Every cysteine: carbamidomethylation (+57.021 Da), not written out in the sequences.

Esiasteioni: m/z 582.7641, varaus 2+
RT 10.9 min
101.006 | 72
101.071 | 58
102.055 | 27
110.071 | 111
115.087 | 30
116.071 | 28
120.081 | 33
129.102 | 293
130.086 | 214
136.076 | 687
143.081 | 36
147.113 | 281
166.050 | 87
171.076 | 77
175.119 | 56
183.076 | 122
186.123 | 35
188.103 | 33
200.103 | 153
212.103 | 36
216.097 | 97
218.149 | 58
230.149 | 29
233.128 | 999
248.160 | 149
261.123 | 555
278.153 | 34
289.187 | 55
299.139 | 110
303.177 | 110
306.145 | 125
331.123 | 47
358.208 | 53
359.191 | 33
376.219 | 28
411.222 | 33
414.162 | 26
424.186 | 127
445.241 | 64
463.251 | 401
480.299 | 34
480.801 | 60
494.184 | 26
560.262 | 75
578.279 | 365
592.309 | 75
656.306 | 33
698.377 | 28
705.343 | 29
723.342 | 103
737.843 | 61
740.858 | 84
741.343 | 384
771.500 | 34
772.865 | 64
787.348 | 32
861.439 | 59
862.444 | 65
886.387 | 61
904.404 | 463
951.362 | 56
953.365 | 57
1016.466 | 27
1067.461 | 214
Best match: PYYYN[+0.9840]SQTK
Reliability: very strong
Runners-up: n/a
Monoisotopic mass: 1163.5135 Da; Mass error: +0.1 ppm; Explained intensity: 71%; Cleavages seen: 8 of 8; Protein: Pre-mRNA-processing factor 40 homolog A (PRPF40A, O75400); Taxon: Homo sapiens; Neutral mass: 1163.514 Da; Order not fixed by the main ion series: none
What each peak is: {"101.071": "Imm-Q", "129.102": "y1-H2O", "130.086": "y1-NH3", "136.076": "Imm-Y", "147.113": "y1", "188.103": "internal-SQ-CO", "216.097": "internal-SQ", "230.149": "y2-H2O", "233.128": "a2", "248.160": "y2", "261.123": "b2", "331.123": "internal-N[+0.9840]SQ", "358.208": "y3-H2O", "359.191": "y3-NH3", "376.219": "y3", "424.186": "b3", "445.241": "y4-H2O", "463.251": "y4", "494.184": "internal-YN[+0.9840]SQ", "560.262": "y5-H2O", "578.279": "y5", "741.343": "y6", "886.387": "y7-H2O", "904.404": "y7", "1067.461": "y8"}

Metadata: The sample was prepared from Homo sapiens. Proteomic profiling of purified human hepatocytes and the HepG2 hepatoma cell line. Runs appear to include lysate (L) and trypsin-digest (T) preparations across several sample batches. Recorded for this sample: method: Q Exactive, LC-MS/MS. For digestion, trypsin was used. Fragmentation: HCD.